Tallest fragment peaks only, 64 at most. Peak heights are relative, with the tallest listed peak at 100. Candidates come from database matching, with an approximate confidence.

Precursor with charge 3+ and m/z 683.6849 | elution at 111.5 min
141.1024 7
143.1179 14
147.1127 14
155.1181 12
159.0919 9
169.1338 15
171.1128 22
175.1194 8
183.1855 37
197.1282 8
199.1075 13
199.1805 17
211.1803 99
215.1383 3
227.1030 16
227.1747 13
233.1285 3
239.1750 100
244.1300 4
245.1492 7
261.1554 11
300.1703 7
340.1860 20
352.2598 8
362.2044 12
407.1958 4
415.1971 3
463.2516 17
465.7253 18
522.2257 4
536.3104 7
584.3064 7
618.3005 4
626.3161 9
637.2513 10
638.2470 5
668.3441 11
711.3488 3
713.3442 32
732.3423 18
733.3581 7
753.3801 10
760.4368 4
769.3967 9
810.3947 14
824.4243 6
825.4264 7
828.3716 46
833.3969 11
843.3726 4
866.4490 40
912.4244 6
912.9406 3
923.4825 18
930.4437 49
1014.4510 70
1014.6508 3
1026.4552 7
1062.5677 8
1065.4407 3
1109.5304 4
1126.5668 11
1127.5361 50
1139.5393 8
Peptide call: GIVN[Deamidated]GAAPELPVPTGGPM[Oxidation]AGAR
Reliability: leaning, 80%
Neutral mass: 2048.033 Da
Peak annotations: 143.1179 -> a2, 171.1128 -> b2, 175.1194 -> y1, 340.1860 -> int. PEL, 465.7253 -> y10^2, 536.3104 -> int. PELPV, 584.3064 -> b7, 618.3005 -> y6, 668.3441 -> y8-CH4SO, 732.3423 -> y8, 769.3967 -> y9-CH4SO, 810.3947 -> b9, 824.4243 -> y18-NH3^2, 833.3969 -> y9, 866.4490 -> y10-CH4SO, 912.4244 -> y10-H2O, 923.4825 -> b10, 930.4437 -> y10, 1062.5677 -> y12-CH4SO, 1109.5304 -> y12-NH3, 1126.5668 -> y12

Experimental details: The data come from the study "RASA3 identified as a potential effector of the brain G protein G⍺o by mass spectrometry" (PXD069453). Biological source: Mus musculus. Sample details: material: whole brain lysate immunoprecipitate; treatment: anti-Gαo IP, GDP; dose: 100 µM nucleotide; extract: gel plug in-gel tryptic digest. Digest: trypsin. For these measurements the instrument was Q Exactive Plus.